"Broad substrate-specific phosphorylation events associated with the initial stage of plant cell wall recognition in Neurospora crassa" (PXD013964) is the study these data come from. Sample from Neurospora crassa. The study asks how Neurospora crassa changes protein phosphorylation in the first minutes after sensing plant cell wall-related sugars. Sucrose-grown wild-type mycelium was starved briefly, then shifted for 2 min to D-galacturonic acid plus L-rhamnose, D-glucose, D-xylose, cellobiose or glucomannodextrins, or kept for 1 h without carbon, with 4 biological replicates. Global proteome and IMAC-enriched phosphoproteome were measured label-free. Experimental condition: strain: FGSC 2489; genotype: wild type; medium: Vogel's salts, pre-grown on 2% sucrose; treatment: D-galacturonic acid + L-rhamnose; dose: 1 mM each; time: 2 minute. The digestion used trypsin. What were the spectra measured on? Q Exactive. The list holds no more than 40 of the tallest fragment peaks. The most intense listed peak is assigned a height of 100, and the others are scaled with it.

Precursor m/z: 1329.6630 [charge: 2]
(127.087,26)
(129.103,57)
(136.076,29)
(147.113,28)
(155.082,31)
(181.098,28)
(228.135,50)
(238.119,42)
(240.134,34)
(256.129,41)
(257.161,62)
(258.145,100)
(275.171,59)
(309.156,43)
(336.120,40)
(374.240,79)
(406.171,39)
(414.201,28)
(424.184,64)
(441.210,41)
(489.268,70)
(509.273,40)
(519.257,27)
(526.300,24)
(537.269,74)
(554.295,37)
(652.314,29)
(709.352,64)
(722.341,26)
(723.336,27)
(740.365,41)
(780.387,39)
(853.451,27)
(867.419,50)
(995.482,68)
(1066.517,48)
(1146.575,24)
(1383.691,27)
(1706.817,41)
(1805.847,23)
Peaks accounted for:
127.087,a2+
129.103,y1-H2O+
136.076,immonium Y
147.113,y1+
155.082,b2+
228.135,a3+
238.119,b3-H2O+
256.129,b3+
257.161,y2-H2O+
258.145,y2-NH3+
275.171,y2+
309.156,b4-H2O+
336.120,int GYD
374.240,y3+
414.201,int ANID
424.184,b5-NH3+
441.210,b5+
489.268,y4+
526.300,a6+
537.269,b6-NH3+
554.295,b6+
709.352,y6+
722.341,b8-H2O+
723.336,b8-NH3+
740.365,b8+
780.387,y7+
853.451,b9+
867.419,y8+
995.482,y10+
1066.517,y11+
1383.691,y14+
1706.817,y17+
Potential peptides:
  GPTANIDAIVGHEGFLAGASAGYDVQK [99%]
Modifications: none
Chemical formula: C117H180N32O39
Calculated mass: 2657.3085 Da
Cleavages seen: 17 of 26
Source protein: Mitochondrial outer membrane protein porin (B7H23.070, P07144)
Residues whose order the peaks leave open: G1-P2, A4-N5, D7-A8, G11-E13, G14-L16, G18-A19, G22-Y23